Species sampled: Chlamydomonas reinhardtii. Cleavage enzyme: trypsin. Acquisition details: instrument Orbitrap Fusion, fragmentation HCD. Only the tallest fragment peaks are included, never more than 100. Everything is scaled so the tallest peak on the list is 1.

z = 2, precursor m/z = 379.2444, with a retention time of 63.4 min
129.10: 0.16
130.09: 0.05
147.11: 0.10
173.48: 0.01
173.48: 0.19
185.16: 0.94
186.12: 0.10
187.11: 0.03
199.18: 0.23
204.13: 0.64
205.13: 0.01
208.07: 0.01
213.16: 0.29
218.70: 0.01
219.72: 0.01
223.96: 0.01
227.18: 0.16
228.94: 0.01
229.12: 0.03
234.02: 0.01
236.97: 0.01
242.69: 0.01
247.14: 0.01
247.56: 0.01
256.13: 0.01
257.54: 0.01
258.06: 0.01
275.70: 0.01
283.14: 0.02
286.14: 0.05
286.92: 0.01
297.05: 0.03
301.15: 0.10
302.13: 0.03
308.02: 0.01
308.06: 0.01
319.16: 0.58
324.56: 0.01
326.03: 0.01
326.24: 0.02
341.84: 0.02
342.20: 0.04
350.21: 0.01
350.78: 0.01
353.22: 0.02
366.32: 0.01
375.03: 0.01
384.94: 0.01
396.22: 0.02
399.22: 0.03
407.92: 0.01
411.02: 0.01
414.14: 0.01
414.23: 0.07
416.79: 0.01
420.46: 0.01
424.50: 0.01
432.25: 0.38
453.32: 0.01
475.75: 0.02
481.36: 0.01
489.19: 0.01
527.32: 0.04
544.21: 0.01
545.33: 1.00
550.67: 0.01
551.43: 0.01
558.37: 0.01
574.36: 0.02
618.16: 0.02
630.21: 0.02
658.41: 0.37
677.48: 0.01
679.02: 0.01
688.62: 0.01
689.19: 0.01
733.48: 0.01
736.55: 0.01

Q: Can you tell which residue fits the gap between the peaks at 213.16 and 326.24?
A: Subtraction gives 113.08, which matches the residue mass of leucine or isoleucine (L/I) (113.08).

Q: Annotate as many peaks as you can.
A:
m/z 147.11: y1
m/z 204.13: y2
m/z 319.16: y3
m/z 432.25: y4
m/z 545.33: y5
m/z 658.41: y6
m/z 213.16: b2
m/z 326.24: b3
m/z 129.10: y1-18
m/z 130.09: y1-17
m/z 186.12: y2-18
m/z 187.11: y2-17
m/z 301.15: y3-18
m/z 302.13: y3-17
m/z 414.23: y4-18
m/z 527.32: y5-18
m/z 185.16: a2
m/z 199.18: int LL-28
m/z 227.18: int LL
m/z 229.12: int LD
m/z 286.14: int LDG
m/z 342.20: int LLD
m/z 399.22: int LLDG

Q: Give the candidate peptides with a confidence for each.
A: VLLLDGK [near certain, 99%]